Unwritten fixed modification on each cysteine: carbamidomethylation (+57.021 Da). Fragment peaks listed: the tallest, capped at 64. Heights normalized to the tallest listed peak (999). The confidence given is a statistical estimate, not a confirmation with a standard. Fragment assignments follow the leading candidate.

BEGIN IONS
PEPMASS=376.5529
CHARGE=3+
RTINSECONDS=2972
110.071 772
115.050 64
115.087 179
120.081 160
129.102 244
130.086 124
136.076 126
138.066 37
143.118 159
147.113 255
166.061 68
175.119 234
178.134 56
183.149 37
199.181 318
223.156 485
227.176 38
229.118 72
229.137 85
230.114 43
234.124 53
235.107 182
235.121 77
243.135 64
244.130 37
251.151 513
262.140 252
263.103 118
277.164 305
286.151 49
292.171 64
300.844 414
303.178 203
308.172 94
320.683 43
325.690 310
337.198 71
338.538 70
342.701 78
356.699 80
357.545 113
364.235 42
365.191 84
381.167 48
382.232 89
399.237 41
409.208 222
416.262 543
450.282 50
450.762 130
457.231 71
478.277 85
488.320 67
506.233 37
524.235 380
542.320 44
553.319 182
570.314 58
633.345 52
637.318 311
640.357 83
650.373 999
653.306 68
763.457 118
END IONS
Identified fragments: imm(H) at 110.07; b2 at 115.05; y1 at 175.12; LH-CO internal at 223.16; PH internal at 235.12; LH internal at 251.15; y4++ at 277.16; y2-NH3 at 286.15; y7+++ at 300.84; y2 at 303.18; GLH internal at 308.17; y5++ at 325.69; a4 at 337.20; y8+++ at 338.54; b7++ at 356.70; y9+++ at 357.55; LHL internal at 364.24; b4 at 365.19; y6++ at 382.23; y3-NH3 at 399.24; y3 at 416.26; a5 at 450.28; y7++ at 450.76; b5 at 478.28; y4 at 553.32; y5-NH3 at 633.35; y5 at 650.37; y6 at 763.46
Top hit: GGLHLPHLQR
Reliability: firm
Formula: C50H82N18O12
Theoretical neutral mass: 1126.6360 Da
Precursor mass error: +0.8 ppm
Matched intensity: 59%
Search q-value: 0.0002

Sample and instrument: The protease used was trypsin. Instrument and fragmentation method: Orbitrap Exploris 480, HCD.